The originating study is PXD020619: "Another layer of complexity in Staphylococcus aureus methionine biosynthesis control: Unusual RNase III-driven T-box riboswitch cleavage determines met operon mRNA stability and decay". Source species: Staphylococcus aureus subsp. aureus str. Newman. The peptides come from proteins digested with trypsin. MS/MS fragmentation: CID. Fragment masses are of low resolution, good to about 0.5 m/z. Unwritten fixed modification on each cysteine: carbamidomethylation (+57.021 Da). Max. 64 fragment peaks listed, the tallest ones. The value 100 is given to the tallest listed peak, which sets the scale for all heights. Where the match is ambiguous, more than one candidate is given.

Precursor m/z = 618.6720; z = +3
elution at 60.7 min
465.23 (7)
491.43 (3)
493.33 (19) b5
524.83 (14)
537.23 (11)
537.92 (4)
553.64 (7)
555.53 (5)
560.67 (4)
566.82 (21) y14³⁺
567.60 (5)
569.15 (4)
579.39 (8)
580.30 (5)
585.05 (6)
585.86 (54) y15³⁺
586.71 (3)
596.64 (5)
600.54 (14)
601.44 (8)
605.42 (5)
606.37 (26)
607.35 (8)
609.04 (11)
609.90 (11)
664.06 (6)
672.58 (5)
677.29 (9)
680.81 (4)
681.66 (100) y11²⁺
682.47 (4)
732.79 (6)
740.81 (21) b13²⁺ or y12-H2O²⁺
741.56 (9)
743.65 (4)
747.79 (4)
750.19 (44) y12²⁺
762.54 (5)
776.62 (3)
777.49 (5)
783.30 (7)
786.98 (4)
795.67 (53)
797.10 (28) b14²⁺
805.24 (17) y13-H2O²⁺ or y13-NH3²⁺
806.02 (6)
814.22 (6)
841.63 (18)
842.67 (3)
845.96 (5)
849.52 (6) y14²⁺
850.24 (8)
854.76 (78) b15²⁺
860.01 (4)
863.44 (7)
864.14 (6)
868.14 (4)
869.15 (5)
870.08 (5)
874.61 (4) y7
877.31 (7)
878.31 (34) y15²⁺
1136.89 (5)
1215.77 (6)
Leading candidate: VGAQHPQYVVRPFIDK
P(correct): 99%
Modifications: none
Theoretical neutral mass: 1852.9948 Da
Mass error: -0.3 ppm
Neutral mass: 1852.994 Da